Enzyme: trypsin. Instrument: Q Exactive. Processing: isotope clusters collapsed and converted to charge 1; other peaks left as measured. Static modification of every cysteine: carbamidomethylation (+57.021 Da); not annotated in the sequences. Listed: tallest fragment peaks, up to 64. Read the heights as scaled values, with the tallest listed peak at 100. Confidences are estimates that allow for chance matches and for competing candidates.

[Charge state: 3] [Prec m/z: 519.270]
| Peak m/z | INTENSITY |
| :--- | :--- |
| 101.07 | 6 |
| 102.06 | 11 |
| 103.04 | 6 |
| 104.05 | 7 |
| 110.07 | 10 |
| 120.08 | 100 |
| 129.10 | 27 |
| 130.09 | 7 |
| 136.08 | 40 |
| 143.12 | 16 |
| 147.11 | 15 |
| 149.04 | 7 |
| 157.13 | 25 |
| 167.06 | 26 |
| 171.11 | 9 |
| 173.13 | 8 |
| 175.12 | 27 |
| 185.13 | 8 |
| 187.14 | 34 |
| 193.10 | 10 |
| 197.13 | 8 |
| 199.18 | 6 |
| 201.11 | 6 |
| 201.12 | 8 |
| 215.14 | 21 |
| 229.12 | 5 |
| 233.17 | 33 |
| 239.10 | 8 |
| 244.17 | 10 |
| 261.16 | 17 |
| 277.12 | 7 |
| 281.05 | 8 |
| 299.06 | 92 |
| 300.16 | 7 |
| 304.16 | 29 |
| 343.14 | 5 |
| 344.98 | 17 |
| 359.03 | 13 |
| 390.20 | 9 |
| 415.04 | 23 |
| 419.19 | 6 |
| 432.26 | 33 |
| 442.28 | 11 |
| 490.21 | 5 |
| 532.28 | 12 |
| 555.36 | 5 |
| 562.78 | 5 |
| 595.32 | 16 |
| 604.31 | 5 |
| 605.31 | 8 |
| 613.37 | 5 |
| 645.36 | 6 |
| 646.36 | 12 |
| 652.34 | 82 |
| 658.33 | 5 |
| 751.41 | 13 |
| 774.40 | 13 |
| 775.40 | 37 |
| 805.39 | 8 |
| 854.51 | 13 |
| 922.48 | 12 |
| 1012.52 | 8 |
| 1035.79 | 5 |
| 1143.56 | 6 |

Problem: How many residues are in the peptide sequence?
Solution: It has 15 residues.

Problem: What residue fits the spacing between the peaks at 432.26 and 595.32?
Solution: Difference 163.06, in line with tyrosine (Y) (residue mass 163.06).

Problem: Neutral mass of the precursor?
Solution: 1554.788 Da, calculated as (m/z − 1.00728) × 3.

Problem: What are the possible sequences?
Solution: TITPMGGFVGYGTVR, 99%

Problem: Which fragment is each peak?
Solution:
* 104.05 = immonium M
* 120.08 = immonium F
* 136.08 = immonium Y
* 175.12 = y1
* 187.14 = a2
* 197.13 = b2-18
* 215.14 = b2
* 343.14 = int(PMGG)
* 432.26 = y4
* 490.21 = int(PMGGF)
* 595.32 = y5
* 652.34 = y6
* 658.33 = b7
* 751.41 = y7
* 805.39 = b8
* 1012.52 = y10
* 1143.56 = y11

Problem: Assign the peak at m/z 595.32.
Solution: At m/z 595.32: y5, corresponding to the last 5 residues (YGTVR), charge 1+.